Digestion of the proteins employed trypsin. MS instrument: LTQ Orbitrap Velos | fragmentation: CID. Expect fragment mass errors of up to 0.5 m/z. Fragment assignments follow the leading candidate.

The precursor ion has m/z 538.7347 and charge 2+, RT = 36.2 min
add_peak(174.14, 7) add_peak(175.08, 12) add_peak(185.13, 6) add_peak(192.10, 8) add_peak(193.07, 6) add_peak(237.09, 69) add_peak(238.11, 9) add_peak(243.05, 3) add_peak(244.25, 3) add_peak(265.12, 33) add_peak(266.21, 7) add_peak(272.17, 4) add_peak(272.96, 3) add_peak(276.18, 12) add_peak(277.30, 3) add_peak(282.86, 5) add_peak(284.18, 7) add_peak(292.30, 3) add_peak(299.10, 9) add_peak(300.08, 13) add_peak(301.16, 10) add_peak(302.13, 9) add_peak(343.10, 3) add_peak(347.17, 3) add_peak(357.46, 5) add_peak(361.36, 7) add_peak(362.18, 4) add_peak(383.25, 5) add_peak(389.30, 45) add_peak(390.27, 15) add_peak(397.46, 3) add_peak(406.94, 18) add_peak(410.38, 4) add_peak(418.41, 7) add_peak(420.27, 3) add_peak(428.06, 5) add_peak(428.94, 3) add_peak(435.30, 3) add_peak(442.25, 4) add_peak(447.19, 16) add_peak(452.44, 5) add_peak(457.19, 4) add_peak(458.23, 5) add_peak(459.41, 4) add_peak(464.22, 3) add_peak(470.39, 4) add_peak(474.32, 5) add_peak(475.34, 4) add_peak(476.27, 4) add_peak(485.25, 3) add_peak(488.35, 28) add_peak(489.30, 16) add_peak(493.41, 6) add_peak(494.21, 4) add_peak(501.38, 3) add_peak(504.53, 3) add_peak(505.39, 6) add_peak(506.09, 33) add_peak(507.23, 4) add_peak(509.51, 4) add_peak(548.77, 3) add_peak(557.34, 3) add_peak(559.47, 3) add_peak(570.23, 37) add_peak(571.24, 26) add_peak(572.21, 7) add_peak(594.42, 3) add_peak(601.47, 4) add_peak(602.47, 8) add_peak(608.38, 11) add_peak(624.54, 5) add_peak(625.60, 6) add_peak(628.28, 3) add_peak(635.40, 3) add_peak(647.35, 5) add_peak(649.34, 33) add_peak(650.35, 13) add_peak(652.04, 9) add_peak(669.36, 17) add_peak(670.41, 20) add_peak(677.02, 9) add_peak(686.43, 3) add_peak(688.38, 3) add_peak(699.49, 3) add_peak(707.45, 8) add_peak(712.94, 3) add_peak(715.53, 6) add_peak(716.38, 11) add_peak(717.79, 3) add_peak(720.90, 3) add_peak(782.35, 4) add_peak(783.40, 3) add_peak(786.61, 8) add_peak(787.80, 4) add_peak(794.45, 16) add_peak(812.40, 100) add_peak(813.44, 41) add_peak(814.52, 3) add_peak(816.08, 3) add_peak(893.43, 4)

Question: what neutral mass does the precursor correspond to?
The m/z less the proton mass (1.00728), all multiplied by 2, is 1075.455 Da.

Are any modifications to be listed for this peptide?
Yes. Modification(s): carbamidomethylation on C5.

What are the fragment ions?
y1 +R 175.08
y4 +QC(cam)W 649.34
y5 +Y 812.40
y5++ 406.94
y6++ +Y 488.35
b2 +TY 265.12
b5 +YQC(cam) 716.38
a2 237.09
y4 isotope 650.35
y5 isotope 813.44

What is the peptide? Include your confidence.
TYYQC(cam)WR
Certainty: probable, 95%
Other candidates: none found

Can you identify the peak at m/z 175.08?
m/z 175.08 = y1; the last residue (R), charge 1+.

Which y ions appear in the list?
y1, y4, y5 and y6.

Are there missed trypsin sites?
No site was missed.

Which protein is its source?
CD59 glycoprotein (CD59, O62680), residues 61 to 67.